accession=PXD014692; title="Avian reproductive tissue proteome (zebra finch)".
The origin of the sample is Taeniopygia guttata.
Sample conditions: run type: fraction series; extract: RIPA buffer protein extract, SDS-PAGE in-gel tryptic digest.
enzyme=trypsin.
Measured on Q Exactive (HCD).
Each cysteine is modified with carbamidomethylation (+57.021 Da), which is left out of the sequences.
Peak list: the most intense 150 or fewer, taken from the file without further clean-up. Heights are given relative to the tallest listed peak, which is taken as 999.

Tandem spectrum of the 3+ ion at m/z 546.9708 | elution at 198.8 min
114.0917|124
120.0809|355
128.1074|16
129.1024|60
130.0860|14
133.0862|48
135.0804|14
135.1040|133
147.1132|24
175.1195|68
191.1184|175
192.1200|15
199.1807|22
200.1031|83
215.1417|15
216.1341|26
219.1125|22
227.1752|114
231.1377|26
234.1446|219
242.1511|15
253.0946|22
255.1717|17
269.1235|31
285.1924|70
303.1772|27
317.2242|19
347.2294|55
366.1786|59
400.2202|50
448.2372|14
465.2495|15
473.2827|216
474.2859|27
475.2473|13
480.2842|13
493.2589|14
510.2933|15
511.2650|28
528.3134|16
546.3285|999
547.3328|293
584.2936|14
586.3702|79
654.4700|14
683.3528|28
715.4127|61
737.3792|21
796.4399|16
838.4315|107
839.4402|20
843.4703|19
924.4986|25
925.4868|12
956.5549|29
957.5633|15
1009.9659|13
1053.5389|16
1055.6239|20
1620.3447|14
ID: AFLDHVLQELGLQR - 99%
Mods: none
Chemical formula: C74H119N21O21
Calculated mass: 1637.8889 Da
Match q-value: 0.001
Protein: Protein ABHD14A (ABHD14A, H0Z7J7)
Protein positions: 137-150
Observed mass: 1637.891 Da
Residues the ladder does not order: A1-F2, L3-H5, G11-L12
Matched peaks: 175.1195 [y1] | 303.1772 [y2] | 473.2827 [y4] | 586.3702 [y5] | 715.4127 [y6] | 843.4703 [y7] | 956.5549 [y8] | 1055.6239 [y9] | 528.3134 [y9++] | 219.1125 [b2] | 584.2936 [b5] | 683.3528 [b6] | 796.4399 [b7] | 924.4986 [b8] | 1053.5389 [b9] | 191.1184 [a2] | 242.1511 [LQ internal] | 253.0946 [DH internal] | 366.1786 [LDH internal] | 465.2495 [LDHV internal] | 120.0809 [F immonium] | 192.1200 [a2 13C] | 474.2859 [y4 13C] | 957.5633 [y8 13C]